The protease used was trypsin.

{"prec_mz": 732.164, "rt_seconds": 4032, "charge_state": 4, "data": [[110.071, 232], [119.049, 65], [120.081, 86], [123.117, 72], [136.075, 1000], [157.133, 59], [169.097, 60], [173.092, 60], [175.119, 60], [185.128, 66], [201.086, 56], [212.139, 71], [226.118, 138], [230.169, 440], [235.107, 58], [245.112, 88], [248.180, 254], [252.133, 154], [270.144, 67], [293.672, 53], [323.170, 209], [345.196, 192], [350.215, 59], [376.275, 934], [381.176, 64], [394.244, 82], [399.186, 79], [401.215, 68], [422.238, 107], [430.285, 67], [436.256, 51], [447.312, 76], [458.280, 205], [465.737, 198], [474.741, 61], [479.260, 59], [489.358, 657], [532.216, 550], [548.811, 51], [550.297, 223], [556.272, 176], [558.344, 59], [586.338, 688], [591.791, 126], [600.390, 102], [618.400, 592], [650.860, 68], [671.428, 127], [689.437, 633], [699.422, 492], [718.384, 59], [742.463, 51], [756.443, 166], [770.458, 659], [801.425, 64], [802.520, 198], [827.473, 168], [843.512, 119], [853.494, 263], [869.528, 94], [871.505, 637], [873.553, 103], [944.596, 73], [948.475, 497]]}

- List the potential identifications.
    (tmt)-DIQLATPPQVGAPATEYAALAELK(tmt) - very strong

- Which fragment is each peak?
  136.075 imm Y, 157.133 internal-LA-CO, 169.097 internal-AP, 173.092 internal-AT, 185.128 internal-LA, 201.086 internal-AE, 226.118 internal-PQ, 230.169 intact tag, 235.107 internal-YA, 252.133 internal-ATP-H2O, 270.144 internal-ATP, 323.170 internal-PPQ, 345.196 b_1+, 376.275 y_1+, 399.186 internal-PATE, 422.238 internal-PPQV, 430.285 a_2+, 458.280 b_2+, 479.260 internal-PPQVG, 489.358 y_2+, 550.297 internal-PPQVGA, 558.344 a_3+, 586.338 b_3+, 600.390 y_3-H2O+, 618.400 y_3+, 671.428 y_4-H2O+, 689.437 y_4+, 699.422 b_4+, 742.463 a_5+, 770.458 b_5+, 802.520 y_5+, 843.512 a_6+, 853.494 b_6-H2O+, 871.505 b_6+, 873.553 y_6+, 944.596 y_7+

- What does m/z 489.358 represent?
  Peak at m/z 489.358, assigned y_2+: the last 2 residues (LK), charge 1+.

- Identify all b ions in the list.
  b1, b2, b3, b4, b5 and b6.

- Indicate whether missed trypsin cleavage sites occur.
  The peptide contains none.

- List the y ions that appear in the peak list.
  y1, y2, y3, y4, y5, y6 and y7.